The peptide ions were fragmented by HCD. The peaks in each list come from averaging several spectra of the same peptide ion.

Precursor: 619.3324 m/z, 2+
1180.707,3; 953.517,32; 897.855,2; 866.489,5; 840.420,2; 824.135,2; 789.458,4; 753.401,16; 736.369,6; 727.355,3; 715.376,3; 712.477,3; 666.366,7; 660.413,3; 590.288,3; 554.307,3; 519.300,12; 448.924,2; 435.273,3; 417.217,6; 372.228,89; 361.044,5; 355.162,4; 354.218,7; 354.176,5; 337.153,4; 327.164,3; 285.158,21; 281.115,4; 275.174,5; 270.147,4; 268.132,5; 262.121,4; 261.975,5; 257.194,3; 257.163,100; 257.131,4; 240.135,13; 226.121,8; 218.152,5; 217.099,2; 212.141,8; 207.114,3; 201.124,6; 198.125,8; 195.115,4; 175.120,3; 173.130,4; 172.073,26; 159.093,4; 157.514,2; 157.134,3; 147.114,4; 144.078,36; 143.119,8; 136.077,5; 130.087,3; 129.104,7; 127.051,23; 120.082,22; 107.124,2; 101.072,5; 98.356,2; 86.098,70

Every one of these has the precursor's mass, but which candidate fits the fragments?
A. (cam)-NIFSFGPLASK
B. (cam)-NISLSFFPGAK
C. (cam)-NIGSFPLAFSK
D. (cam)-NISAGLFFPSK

B, (cam)-NISLSFFPGAK.

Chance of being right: 99%
Matched peaks: y(1) at 147.114 | y(2) at 218.152 | y(3) at 275.174 | y(4) at 372.228 | y(5) at 519.300 | y(6) at 666.366 | y(7) at 753.401 | y(8) at 866.489 | y(9) at 953.517 | b(1) at 172.073 | b(2) at 285.158 | y(1)-H2O at 129.104 | y(1)-NH3 at 130.087 | y(2)-NH3 at 201.124 | y(4)-H2O at 354.218 | y(7)-NH3 at 736.369 | b(2)-NH3 at 268.132 | b(3)-NH3 at 355.162 | a(1) at 144.078 | a(2) at 257.163 | int(PGA) at 226.121 | imm(L/I) at 86.098 | imm(F) at 120.082